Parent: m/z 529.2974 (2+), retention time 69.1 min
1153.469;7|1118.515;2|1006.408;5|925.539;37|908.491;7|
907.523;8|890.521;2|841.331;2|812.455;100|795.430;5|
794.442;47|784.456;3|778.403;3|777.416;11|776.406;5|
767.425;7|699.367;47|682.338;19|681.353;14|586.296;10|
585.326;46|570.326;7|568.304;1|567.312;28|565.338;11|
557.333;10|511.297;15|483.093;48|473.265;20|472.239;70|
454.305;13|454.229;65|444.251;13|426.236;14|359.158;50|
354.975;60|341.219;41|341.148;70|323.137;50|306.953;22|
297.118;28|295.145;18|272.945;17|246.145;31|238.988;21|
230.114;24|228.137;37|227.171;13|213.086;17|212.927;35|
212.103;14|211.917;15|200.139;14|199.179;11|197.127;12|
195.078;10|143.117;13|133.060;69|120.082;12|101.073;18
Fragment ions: y(1) at 133.060, y(2) at 246.145, y(4) at 473.265, b(3) at 359.158, b(4) at 472.239, b(5) at 585.326, b(6) at 699.367, b(7) at 812.455, b(8) at 925.539, y(2)-H2O at 228.137, y(3)-H2O at 341.219, b(2)-H2O at 213.086, b(3)-H2O at 341.148, b(4)-H2O at 454.229, b(5)-H2O at 567.312, b(5)-NH3 at 568.304, b(6)-H2O at 681.353, b(6)-NH3 at 682.338, b(7)-H2O at 794.442, b(7)-NH3 at 795.430, b(8)-H2O at 907.523, a(5) at 557.333, a(7) at 784.456, int. TQ-H2O at 212.103, int. TQ at 230.114, int. LINI at 454.305
Ranked matches:
1. ETQLINIIN (99%)
Precursor error: -1.2 ppm
Bond coverage: 6 of 8
Neutral mass: 1056.580 Da
Termini: one end was not made by the enzyme
Order not shown by the fragments: E1-Q3

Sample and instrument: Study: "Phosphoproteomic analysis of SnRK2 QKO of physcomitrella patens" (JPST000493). Conditions of this sample: organism: Physcomitrella patens. Proteins were digested with trypsin. Data were collected on TripleTOF 5600.